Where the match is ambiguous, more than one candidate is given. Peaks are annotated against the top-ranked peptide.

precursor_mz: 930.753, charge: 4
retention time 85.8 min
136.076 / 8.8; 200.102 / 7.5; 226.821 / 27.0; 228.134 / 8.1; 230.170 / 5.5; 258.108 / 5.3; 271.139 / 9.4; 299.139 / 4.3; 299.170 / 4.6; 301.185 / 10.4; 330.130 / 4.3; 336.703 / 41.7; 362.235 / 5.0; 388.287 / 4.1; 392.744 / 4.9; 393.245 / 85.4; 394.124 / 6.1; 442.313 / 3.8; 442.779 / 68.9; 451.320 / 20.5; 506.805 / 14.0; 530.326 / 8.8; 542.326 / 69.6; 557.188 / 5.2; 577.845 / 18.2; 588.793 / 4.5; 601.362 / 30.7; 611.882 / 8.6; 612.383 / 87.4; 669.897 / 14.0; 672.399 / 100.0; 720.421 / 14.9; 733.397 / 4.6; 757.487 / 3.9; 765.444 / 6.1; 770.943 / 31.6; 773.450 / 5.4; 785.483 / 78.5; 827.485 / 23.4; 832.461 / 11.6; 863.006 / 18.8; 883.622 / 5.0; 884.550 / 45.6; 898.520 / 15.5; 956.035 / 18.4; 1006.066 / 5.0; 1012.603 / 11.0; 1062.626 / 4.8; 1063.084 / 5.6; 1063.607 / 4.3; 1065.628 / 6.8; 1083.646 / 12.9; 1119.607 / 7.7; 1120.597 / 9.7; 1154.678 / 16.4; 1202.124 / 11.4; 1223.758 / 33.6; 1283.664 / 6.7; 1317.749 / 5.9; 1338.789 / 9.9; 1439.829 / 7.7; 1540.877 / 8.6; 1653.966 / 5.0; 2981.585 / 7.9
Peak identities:
- 451.320: y1 +K[TMTpro]
- 883.622: y2 +K[TMTpro]
- 442.313: y2^2+
- 1223.758: y5 +PNE
- 612.383: y5^2+
- 1338.789: y6 +D
- 669.897: y6^2+
- 1439.829: y7 +T
- 720.421: y7^2+
- 1540.877: y8 +T
- 770.943: y8^2+
- 1653.966: y9 +L
- 827.485: y9^2+
- 863.006: y10^2+ +A
- 898.520: y11^2+ +A
- 956.035: y12^2+ +D
- 1063.084: y14^2+ +DV
- 1120.597: y15^2+ +D
- 1202.124: y16^2+ +Y
- 1283.664: y17^2+ +Y
- 362.235: b1 +[TMTpro]-G
- 530.326: b3 +PA
- 601.362: b4 +A
- 672.399: b5 +A
- 785.483: b6 +L
- 884.550: b7 +V
- 1012.603: b8 +Q
- 1083.646: b9 +A
- 1154.678: b10 +A
- 1317.749: b11 +Y
- 1065.628: b9-18
- 757.487: a6
- 200.102: internal QA
- 228.134: internal VQ
- 258.108: internal DAA
- 271.139: internal QAA
- 299.170: internal VQA
- 330.130: internal DDV
- 394.124: internal YDD
- 557.188: internal YYDD
- 773.450: internal PNEK[TMTpro]
- 136.076: imm(Y)
Matches:
* [TMTpro]-GPAAALVQAAYYDDVDAALTTDPNEK[TMTpro]K[TMTpro] (confidence 99%)
Calculated mass: 3718.9876 Da
Share of listed intensity explained: 64%
Protein: PLD phosphodiesterase domain-containing protein (Bd3603, Q6MHE6)
Protein's organism: Bdellovibrio bacteriovorus
Residues the ladder does not order: P2-A3, D14-V15, P23-E25

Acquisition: Sample source (organism): Bdellovibrio bacteriovorus HD100. Proteins were subjected to digestion with trypsin. Instrument: Orbitrap Fusion Lumos.